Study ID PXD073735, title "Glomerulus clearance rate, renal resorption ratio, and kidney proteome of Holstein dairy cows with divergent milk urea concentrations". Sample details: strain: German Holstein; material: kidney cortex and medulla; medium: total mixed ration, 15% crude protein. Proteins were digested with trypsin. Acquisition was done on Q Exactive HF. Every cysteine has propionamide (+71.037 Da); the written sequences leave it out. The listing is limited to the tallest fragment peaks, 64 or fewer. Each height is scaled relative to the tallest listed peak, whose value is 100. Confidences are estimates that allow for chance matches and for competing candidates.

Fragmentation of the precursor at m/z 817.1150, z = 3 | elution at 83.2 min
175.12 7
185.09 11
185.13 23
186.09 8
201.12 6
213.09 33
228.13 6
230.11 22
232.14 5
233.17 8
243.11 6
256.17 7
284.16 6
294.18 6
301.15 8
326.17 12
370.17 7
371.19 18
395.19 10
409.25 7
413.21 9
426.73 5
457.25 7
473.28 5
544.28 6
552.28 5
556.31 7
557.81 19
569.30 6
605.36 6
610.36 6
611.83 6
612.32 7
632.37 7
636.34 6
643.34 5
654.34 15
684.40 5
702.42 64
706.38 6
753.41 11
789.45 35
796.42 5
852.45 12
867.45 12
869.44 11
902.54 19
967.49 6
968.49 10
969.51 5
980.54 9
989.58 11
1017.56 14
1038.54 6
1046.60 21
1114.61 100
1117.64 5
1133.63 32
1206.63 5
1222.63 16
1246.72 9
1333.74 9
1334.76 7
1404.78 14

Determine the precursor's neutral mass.
Mass (neutral) 2448.323 Da, computed as (m/z − 1.00728) × 3.

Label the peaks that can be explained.
1114.61 y10, 702.42 y6, 789.45 y7, 213.09 internal DP, 185.13 b2, 557.81 y10(2+), 902.54 y8, 371.19 b4, 1222.63 b13, 654.34 b7, 1017.56 y9, 867.45 b9, 326.17 internal LPD, 185.09 internal PS, 753.41 b8, 980.54 b10, 413.21 internal PDIS, 186.09 internal GQ, 556.31 internal PPVYV, 457.25 internal PPVY, 256.17 b3, 409.25 y3, 636.34 b7-H2O, 294.18 internal PPV, 201.12 internal IS, 243.11 internal GQG, 605.36 y5, 284.16 internal PSV, 610.36 internal PSVVNL, 228.13 internal NL

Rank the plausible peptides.
LAADPSVVNLGQGLPDISPPVYVK
Match probability: 99%